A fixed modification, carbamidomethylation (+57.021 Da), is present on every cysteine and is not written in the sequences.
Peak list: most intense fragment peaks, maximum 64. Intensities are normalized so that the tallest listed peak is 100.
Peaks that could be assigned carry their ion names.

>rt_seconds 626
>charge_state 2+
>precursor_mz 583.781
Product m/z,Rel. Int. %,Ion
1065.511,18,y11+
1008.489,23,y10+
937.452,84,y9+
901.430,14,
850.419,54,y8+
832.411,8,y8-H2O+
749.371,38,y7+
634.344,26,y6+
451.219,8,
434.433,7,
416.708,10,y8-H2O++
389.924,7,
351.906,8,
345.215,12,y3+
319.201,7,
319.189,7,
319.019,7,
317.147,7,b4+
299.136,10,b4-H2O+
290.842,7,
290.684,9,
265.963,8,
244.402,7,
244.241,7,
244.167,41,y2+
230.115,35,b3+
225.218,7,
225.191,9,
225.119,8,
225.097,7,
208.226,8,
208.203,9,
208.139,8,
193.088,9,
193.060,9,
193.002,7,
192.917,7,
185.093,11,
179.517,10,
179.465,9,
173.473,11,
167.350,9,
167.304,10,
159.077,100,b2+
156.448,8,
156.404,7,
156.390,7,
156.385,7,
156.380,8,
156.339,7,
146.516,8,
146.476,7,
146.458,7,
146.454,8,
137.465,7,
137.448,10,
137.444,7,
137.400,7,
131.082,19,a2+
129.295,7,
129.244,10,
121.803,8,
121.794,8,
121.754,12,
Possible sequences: {"TGASTDSTTTPK": 0.99}
Calculated mass: 1165.5463 Da
Source protein: S-layer protein (KsCSTR_09970, A0A6G7GLF5)
Position in protein: 1093-1104
Precursor neutral mass: 1165.547 Da
Order taken from the database: S7-T9, P11-K12

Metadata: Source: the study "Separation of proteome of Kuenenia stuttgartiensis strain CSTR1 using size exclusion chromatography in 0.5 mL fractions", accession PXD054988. The sample was taken from Candidatus Kuenenia stuttgartensis. Sample details: run type: fraction series; strain: CSTR1; material: cell extract; extract: size exclusion fraction F3 (0.5 mL); fraction: F3. For digestion, trypsin was used. The mass spectrometer used was Orbitrap Fusion, with HCD as the fragmentation method.